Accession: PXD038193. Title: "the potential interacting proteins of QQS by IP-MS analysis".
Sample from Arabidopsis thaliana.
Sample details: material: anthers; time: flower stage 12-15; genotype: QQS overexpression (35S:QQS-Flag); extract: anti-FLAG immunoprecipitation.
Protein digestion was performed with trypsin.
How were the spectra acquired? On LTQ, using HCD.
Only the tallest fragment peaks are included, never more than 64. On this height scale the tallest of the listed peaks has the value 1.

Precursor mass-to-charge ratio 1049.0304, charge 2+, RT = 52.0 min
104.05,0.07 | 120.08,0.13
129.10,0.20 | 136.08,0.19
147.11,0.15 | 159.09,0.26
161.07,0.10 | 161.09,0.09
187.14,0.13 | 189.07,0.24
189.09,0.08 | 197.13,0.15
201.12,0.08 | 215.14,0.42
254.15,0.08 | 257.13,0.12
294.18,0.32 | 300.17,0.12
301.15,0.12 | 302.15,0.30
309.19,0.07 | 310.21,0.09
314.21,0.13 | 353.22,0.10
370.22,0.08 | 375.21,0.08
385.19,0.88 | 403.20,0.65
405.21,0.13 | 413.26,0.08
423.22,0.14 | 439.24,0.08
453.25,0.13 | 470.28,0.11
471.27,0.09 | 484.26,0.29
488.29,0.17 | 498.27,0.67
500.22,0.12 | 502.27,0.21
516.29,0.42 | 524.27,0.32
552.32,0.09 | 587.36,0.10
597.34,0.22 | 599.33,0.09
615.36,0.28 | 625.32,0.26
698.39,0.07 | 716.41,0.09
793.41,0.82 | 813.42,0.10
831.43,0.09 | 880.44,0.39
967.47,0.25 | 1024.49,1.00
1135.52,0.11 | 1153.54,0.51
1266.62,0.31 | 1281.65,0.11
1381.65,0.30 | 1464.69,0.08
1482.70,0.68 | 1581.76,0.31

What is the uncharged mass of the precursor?
Mass (neutral) 2096.046 Da, computed as (m/z − 1.00728) × 2.

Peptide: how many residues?
20 amino acid residues.

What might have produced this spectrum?
GMITLVTDLEGSSPATTEFK
Conf.: 0.99

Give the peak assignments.
1024.49 y10
385.19 b4-H2O
793.41 y7
1482.70 y14
498.27 b5-H2O
403.20 b4
1153.54 y11
516.29 b5
215.14 internal IT
880.44 y8
524.27 y4
294.18 y2
1266.62 y12
1581.76 y15
1381.65 y13
302.15 b3
615.36 b6
625.32 y5
967.47 y9
189.07 b2
597.34 b6-H2O
129.10 y1-H2O
488.29 a5
197.13 internal IT-H2O
147.11 y1
423.22 y3
187.14 internal IT-CO
405.21 y3-H2O
120.08 imm. F
314.21 internal TLV
1135.52 y11-H2O
813.42 b8-H2O
587.36 a6
161.07 a2
716.41 b7
831.43 b8
201.12 internal VT
1464.69 y14-H2O
375.21 a4
104.05 imm. M
698.39 b7-H2O

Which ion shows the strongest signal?
The ion y10 accounts for m/z 1024.49: the last 10 residues (GSSPATTEFK), charge 1+.

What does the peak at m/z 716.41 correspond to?
Assignment for m/z 716.41: b7, i.e. the first 7 residues (GMITLVT), charge 1+.

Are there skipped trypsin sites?
There are none.

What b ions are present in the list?
b2, b3, b4, b5, b6, b7 and b8.